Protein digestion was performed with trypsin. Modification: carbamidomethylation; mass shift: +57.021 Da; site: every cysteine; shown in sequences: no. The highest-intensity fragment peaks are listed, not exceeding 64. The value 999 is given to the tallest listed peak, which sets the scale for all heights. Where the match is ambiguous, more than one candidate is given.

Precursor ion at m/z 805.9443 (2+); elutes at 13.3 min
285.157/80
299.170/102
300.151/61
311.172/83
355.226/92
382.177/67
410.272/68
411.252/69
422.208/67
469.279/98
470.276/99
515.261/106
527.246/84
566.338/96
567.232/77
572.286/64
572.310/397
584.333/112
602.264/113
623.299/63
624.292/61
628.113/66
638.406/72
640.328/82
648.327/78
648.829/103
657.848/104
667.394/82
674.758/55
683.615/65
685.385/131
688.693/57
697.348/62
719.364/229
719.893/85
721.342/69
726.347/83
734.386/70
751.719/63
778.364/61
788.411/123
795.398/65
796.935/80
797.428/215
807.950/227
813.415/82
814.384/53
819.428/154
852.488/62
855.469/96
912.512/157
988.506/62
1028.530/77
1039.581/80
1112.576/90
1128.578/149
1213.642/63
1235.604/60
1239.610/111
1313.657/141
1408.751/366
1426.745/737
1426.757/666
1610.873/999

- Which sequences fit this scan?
  #1 IAIGQTDNIIYVYK 99%

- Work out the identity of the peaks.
  1610.873 → parent
1426.757 → y12
572.310 → y4
1408.751 → y12-H2O
797.428 → parent-NH3++
912.512 → y7
1128.578 → y9
1313.657 → y11
685.385 → y5
584.333 → b6
1239.610 → y10-NH3
648.829 → y11-NH3++
299.170 → int(IGQ)
566.338 → b6-H2O
355.226 → b4
813.415 → b8
796.935 → parent-H2O++
1039.581 → b10
648.327 → y11-H2O++
795.398 → b8-H2O

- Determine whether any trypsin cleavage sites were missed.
  Count: 0.